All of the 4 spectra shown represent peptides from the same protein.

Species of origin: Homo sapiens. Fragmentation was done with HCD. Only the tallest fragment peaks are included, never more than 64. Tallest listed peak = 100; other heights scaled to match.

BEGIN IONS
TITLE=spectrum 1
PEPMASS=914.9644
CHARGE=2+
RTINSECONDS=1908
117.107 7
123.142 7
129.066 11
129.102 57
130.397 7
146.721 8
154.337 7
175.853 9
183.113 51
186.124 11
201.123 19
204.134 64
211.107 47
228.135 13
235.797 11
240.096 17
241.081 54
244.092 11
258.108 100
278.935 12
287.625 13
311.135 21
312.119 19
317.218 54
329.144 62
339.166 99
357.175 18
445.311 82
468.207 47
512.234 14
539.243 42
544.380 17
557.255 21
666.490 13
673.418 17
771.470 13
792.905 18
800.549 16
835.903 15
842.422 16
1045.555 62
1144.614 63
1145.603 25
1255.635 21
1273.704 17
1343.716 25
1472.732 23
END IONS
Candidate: EVQEAQVNEEEVKGKI
Estimated confidence: good, 95%
Alternatives: EQVEAQVNEEEVKGKI (speculative, 5%)
Matched peaks (first sequence): 186.124 -> int. KG; 201.123 -> a2; 211.107 -> b2-H2O; 228.135 -> int. VQ; 240.096 -> int. QE-H2O; 244.092 -> int. NE; 258.108 -> int. QE; 311.135 -> int. QEA-H2O; 317.218 -> y3; 329.144 -> int. QEA; 339.166 -> b3-H2O; 357.175 -> b3; 445.311 -> y4; 468.207 -> b4-H2O; 539.243 -> b5-H2O; 544.380 -> y5; 557.255 -> b5; 673.418 -> y6; 1045.555 -> y9; 1144.614 -> y10; 1255.635 -> y11-NH3; 1343.716 -> y12; 1472.732 -> y13

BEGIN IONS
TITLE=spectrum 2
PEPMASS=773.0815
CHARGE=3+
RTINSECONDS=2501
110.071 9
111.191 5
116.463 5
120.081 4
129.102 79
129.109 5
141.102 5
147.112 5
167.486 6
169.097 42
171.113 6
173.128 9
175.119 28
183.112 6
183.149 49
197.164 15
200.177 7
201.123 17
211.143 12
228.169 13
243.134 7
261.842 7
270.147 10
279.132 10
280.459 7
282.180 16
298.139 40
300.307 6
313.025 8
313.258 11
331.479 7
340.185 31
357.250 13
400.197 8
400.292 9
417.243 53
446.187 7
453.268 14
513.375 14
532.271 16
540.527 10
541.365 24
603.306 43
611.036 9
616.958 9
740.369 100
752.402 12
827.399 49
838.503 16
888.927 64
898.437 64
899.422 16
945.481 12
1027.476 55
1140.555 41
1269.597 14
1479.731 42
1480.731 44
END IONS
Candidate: KVTVLPAEPIEIEASHADIER
Estimated confidence: firm, 99%
Matched peaks: 110.071 -> imm. H; 141.102 -> int. PA-CO; 169.097 -> int. PA; 173.128 -> int. VT-CO; 175.119 -> y1; 183.112 -> int. VT-H2O; 200.177 -> a2; 201.123 -> int. VT; 211.143 -> b2-NH3; 228.169 -> b2; 243.134 -> int. IE; 282.180 -> int. LPA; 298.139 -> int. PAE; 340.185 -> int. EPI; 417.243 -> y3; 453.268 -> int. PIEI; 513.375 -> a5; 532.271 -> y4; 541.365 -> b5; 603.306 -> y5; 740.369 -> y6; 827.399 -> y7; 838.503 -> b8; 888.927 -> y16++; 898.437 -> y8; 945.481 -> y17++; 1027.476 -> y9; 1140.555 -> y10; 1269.597 -> y11; 1479.731 -> y13; 1480.731 -> y13 M+1

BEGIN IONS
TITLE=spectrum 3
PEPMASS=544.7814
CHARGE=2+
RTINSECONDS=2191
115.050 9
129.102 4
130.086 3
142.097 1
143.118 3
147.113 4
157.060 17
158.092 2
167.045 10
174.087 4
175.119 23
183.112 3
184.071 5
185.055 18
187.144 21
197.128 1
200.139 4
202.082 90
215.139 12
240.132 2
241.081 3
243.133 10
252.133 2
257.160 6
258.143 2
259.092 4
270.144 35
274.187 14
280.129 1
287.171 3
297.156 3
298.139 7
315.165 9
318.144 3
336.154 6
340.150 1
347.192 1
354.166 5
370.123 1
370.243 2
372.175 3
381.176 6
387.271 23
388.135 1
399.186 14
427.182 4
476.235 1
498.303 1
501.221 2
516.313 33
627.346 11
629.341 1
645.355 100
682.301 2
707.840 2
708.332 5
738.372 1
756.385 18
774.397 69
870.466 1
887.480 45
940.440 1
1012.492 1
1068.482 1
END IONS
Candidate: SNLEEEIVR
Estimated confidence: firm, 99%
Matched peaks: 158.092 -> y1-NH3; 174.087 -> a2; 175.119 -> y1; 184.071 -> b2-H2O; 185.055 -> b2-NH3; 202.082 -> b2; 215.139 -> int. LE-CO; 241.081 -> int. EE-H2O; 243.133 -> int. LE; 257.160 -> y2-NH3; 259.092 -> int. EE; 274.187 -> y2; 287.171 -> a3; 297.156 -> b3-H2O; 298.139 -> b3-NH3; 315.165 -> b3; 354.166 -> int. LEE-H2O; 370.123 -> int. EEE-H2O; 370.243 -> y3-NH3; 372.175 -> int. LEE; 387.271 -> y3; 388.135 -> int. EEE; 427.182 -> b4-NH3; 498.303 -> y4-H2O; 501.221 -> int. LEEE; 516.313 -> y4; 627.346 -> y5-H2O; 645.355 -> y5; 756.385 -> y6-H2O; 774.397 -> y6; 887.480 -> y7

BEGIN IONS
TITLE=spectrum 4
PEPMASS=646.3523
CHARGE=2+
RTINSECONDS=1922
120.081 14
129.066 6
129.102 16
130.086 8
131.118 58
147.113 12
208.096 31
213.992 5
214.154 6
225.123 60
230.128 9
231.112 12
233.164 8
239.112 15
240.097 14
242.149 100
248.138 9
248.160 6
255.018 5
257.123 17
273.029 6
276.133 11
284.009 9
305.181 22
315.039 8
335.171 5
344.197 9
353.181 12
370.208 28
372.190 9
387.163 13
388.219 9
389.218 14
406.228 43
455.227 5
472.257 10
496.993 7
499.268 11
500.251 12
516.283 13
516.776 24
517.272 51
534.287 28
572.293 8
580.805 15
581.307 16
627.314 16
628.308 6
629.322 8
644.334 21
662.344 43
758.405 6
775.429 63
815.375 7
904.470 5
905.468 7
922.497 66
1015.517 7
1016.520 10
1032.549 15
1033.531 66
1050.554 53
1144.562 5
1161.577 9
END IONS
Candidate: LQQFIQQTGTK
Estimated confidence: firm, 99%
Matched peaks: 120.081 -> imm. F; 129.102 -> y1-H2O; 130.086 -> y1-NH3; 147.113 -> y1; 214.154 -> a2; 225.123 -> b2-NH3; 242.149 -> b2; 248.138 -> int. QF-CO; 248.160 -> y2; 257.123 -> int. QQ; 276.133 -> int. QF; 305.181 -> y3; 353.181 -> b3-NH3; 370.208 -> b3; 388.219 -> y7++; 389.218 -> int. QFI; 406.228 -> y4; 499.268 -> b4-H2O; 500.251 -> b4-NH3; 516.776 -> y9-H2O++; 517.272 -> b4; 534.287 -> y5; 580.805 -> y10-H2O++; 581.307 -> y10-H2O++ M+1; 644.334 -> y6-H2O; 662.344 -> y6; 775.429 -> y7; 905.468 -> y8-NH3; 922.497 -> y8; 1032.549 -> y9-H2O; 1033.531 -> y9-NH3; 1050.554 -> y9; 1161.577 -> y10-NH3

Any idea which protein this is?
Ras association domain-containing protein 8 (RASSF8, Q8NHQ8).

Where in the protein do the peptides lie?
SNLEEEIVR (200-208), EVQEAQVNEEEVKGKI (280-295), LQQFIQQTGTK (349-359), KVTVLPAEPIEIEASHADIER (359-379).

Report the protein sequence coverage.
The protein has 419 residues and they cover 56 of them (13%).